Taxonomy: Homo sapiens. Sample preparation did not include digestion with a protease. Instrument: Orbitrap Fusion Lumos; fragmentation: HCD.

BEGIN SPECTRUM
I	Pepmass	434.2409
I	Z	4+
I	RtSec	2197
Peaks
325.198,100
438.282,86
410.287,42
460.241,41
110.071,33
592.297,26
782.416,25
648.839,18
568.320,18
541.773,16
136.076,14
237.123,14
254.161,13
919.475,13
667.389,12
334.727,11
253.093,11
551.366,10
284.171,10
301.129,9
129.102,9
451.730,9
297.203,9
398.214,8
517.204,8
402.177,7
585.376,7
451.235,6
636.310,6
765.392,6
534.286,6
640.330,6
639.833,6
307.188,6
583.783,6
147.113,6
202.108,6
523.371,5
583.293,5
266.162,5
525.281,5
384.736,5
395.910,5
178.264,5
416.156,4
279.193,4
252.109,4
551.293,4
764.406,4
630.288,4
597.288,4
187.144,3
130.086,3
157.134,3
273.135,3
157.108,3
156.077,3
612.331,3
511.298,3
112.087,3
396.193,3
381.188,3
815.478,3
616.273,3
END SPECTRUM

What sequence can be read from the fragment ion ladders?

The precursor appears at m/z 434.2409 with charge 4+; its neutral mass is 1732.934 Da.

We read the y series from the C-terminus, starting from water plus a proton (19.018):
y1 147.113: +128.095 = K
y2 284.171: +137.058 = H
y3 398.214: +114.043 = N
y4 511.298: +113.084 = L/I
y5 568.320: +57.022 = G
y6 667.389: +99.069 = V
y7 782.416: +115.027 = D
y8 919.475: +137.059 = H
Final y -> MH+: 814.47 = an unresolved gap

b ions, from the N-terminus, starting at a proton (1.007):
b2 254.161: +253.154 = a gap that fits P + R (order open)
b3 325.198: +71.037 = A
b4 438.282: +113.084 = L/I
b5 551.366: +113.084 = L/I
b7 815.478: +264.112 = a gap that fits T + Y (order open)

So far the sequence reads [gap 253.154]ALL[gap 264.112]HDVGLNHK, with masses in place of the unread parts. Mass does not tell L from I, so L stands for either.

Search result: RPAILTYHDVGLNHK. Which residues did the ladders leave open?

Gap 253.154 -> RP (253.154)
Gap 264.112 -> TY (264.111)
The whole peptide comes to 1732.937 Da, against 1732.934 measured.

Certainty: confident, 99%
Fragment assignments: 110.071 -> imm. H; 112.087 -> imm. R-NH3; 129.102 -> y1-H2O; 130.086 -> y1-NH3; 136.076 -> imm. Y; 147.113 -> y1; 252.109 -> internal NH; 253.093 -> internal HD; 254.161 -> b2; 266.162 -> y2-H2O; 273.135 -> internal YH-CO; 284.171 -> y2; 297.203 -> a3; 301.129 -> internal YH; 307.188 -> b3-H2O; 325.198 -> b3; 381.188 -> y3-NH3; 398.214 -> y3; 402.177 -> internal TYH; 410.287 -> a4; 416.156 -> internal YHD; 438.282 -> b4; 451.235 -> y8-H2O²⁺; 451.730 -> y8-NH3²⁺; 460.241 -> y8²⁺; 511.298 -> y4; 517.204 -> internal TYHD; 523.371 -> a5; 525.281 -> b9-H2O²⁺; 534.286 -> b9²⁺; 541.773 -> y9²⁺; 551.293 -> y5-NH3; 551.366 -> b5; 568.320 -> y5; 583.293 -> y10-H2O²⁺; 583.783 -> y10-NH3²⁺; 592.297 -> y10²⁺; 612.331 -> b11²⁺; 639.833 -> y11-H2O²⁺; 640.330 -> y11-NH3²⁺; 648.839 -> y11²⁺; 667.389 -> y6; 764.406 -> y7-H2O; 765.392 -> y7-NH3; 782.416 -> y7; 815.478 -> b7; 919.475 -> y8